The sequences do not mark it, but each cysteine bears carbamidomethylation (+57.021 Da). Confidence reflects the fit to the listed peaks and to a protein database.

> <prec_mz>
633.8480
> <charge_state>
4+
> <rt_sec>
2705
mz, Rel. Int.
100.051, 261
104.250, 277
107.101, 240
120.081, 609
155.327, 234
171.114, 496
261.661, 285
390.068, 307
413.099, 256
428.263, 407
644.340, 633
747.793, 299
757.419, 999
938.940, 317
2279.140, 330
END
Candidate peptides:
1. GLVPVSTFTLFTSPNTILSEGVPR: low, 60%
Observed mass: 2531.363 Da
Peak identities: [(757.419, "y7"), (644.340, "y6"), (120.081, "imm F"), (171.114, "b2"), (428.263, "y4")]

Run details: Sample: Anncaliia algerae. Digestion protease: trypsin. Instrument used: Q Exactive HF. Fragmentation used: HCD.